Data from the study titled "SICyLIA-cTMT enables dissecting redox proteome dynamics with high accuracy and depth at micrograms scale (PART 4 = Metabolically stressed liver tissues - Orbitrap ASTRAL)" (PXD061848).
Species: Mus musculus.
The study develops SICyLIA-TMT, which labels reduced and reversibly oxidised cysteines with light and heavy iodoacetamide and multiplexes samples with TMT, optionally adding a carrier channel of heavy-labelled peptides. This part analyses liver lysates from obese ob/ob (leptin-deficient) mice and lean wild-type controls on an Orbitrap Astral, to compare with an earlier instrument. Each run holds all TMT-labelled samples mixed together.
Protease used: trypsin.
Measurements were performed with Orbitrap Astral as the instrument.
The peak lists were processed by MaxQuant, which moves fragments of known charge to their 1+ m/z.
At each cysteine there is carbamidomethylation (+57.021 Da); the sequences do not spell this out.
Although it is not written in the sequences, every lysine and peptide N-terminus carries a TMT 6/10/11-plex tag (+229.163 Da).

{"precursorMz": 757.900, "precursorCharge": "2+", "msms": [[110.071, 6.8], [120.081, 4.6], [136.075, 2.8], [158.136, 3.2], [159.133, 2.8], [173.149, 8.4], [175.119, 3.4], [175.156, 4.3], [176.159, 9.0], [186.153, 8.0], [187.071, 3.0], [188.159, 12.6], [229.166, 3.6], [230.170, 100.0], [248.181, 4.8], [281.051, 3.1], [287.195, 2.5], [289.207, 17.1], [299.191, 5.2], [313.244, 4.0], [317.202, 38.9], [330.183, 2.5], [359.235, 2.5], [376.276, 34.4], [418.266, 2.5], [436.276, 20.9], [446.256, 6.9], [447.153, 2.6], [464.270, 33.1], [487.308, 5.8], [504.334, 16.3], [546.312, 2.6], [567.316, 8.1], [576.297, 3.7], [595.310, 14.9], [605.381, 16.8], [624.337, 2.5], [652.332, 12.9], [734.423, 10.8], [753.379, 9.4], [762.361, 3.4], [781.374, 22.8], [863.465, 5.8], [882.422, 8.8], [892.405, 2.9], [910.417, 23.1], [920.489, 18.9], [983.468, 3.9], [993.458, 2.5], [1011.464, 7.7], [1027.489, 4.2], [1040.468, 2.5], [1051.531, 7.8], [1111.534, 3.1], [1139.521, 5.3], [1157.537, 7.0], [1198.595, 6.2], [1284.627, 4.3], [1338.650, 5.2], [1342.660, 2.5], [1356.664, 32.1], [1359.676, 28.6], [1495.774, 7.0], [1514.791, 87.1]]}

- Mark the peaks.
  376.276 y1+ | 504.334 y2+ | 605.381 y3+ | 734.423 y4+ | 863.465 y5+ | 920.489 y6+ | 1051.531 y7+ | 1198.595 y8+ | 317.202 b1+ | 464.270 b2+ | 595.310 b3+ | 652.332 b4+ | 781.374 b5+ | 910.417 b6+ | 1011.464 b7+ | 1139.521 b8+ | 487.308 y2-NH3+ | 446.256 b2-H2O+ | 892.405 b6-H2O+ | 993.458 b7-H2O+ | 289.207 a1+ | 436.276 a2+ | 567.316 a3+ | 624.337 a4+ | 753.379 a5+ | 882.422 a6+ | 983.468 a7+ | 1111.534 a8+ | 1514.791 p+ | 187.071 internal GE | 447.153 internal MGEE | 120.081 immonium F | 230.170 tag ion

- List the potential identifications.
  SFMGEETQK
Assignment confidence: confident

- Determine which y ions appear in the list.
  y1, y2, y3, y4, y5, y6, y7 and y8.

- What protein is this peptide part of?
  SEC14-like protein 4 (Sec14l4, Q8R0F9), residues 207 to 215.

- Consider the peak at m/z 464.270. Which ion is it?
  It is b2+ at m/z 464.270: the first 2 residues (SF), charge 1+.